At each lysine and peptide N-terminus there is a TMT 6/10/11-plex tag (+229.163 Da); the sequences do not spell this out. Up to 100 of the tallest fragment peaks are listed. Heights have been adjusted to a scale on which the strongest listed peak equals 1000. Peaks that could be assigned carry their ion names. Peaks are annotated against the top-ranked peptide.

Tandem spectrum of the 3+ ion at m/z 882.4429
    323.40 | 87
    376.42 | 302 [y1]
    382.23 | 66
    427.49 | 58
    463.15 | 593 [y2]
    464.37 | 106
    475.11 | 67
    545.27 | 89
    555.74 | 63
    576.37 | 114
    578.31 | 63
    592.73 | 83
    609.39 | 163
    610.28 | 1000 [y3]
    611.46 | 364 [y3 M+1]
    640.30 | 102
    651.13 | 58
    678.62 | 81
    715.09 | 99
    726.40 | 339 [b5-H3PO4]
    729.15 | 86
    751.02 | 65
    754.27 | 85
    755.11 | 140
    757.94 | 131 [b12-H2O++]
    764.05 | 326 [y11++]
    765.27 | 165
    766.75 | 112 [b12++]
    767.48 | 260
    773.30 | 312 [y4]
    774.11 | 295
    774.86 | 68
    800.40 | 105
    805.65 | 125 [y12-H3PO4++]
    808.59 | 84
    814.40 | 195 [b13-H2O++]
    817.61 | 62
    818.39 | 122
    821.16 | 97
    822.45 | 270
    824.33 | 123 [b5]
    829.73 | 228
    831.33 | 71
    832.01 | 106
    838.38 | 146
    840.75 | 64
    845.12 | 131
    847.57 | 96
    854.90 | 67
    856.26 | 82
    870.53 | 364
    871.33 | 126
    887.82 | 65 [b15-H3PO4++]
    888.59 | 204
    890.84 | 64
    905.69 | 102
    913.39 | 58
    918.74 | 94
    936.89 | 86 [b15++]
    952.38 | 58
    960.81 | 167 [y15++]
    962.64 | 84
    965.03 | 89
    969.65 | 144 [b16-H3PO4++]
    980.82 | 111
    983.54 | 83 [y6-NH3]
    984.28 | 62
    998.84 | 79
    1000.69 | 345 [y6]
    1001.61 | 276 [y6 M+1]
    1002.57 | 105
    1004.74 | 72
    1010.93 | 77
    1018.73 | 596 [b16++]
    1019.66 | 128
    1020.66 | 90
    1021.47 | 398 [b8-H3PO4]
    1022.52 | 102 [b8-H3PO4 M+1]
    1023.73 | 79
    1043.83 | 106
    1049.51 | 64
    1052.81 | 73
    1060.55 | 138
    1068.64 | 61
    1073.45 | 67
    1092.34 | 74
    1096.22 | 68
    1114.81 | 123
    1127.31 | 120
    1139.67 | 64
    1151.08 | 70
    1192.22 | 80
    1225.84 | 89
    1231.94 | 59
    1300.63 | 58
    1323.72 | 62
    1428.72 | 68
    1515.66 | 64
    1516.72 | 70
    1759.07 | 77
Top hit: LNTS(ph)VGGT(ph)PTNTLLNYFSK
Posterior probability: 55%
Next best: LNT(ph)SVGGT(ph)PTNTLLNYFSK 35%
The fragments leave the site open.

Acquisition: The sample was obtained from Drosophila melanogaster. The study examines how the calcium-activated phosphatase calcineurin regulates protein phosphorylation and abundance during egg stimulation in Drosophila. Mature oocytes and activated unfertilized eggs from control females and from females with germline calcineurin perturbation (CanB2 knockdown or constitutively active CnA) were compared by TMT10plex-labelled global proteomics and TiO2-enriched phosphoproteomics. Sample conditions: material: mature oocytes and activated unfertilized eggs (mixed in TMT set); extract: global proteome (high-pH reversed-phase fractions combined); mixed conditions: control and calcineurin-perturbed germline, oocyte and activated egg. The protease used was trypsin. Instrument = Orbitrap Fusion. Expect fragment mass errors of up to 0.5 m/z.